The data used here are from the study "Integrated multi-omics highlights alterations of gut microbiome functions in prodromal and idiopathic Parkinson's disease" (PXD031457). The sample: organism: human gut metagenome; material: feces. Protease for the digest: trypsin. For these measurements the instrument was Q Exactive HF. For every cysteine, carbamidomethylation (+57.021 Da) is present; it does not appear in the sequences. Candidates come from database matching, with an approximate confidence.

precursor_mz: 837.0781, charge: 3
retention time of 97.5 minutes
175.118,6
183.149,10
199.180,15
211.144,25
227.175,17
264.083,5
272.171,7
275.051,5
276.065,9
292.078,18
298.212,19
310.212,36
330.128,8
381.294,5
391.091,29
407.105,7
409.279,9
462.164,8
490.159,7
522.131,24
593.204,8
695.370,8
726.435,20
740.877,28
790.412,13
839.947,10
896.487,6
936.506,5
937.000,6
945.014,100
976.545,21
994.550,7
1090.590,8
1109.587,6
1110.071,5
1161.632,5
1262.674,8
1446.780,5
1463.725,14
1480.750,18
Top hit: MCDDVPLVVPEVNAEDALNRPR - 0.99
PTMs: only the fixed ones
Chemical formula: C105H173N31O36S2
Monoisotopic mass: 2508.2101 Da
Error: +0.9 ppm
Share of listed intensity explained: 75%
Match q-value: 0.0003
Neutral mass: 2508.212 Da
What each peak is: [(945.014, "y17(2+)"), (310.212, "internal VPL"), (391.091, "internal CDD"), (740.877, "y13(2+)"), (211.144, "internal PL"), (522.131, "b4"), (726.435, "y6"), (292.078, "b2"), (1480.750, "y13"), (1463.725, "y13-NH3"), (790.412, "y14(2+)"), (183.149, "internal PL-CO"), (839.947, "y15(2+)"), (276.065, "internal CD"), (409.279, "internal VPLV"), (330.128, "internal DDV"), (490.159, "internal CDDV"), (407.105, "b3"), (272.171, "y2"), (994.550, "y18(2+)"), (896.487, "y16(2+)"), (937.000, "y17-NH3(2+) isotope"), (175.118, "y1"), (936.506, "y17-NH3(2+)"), (264.083, "a2")]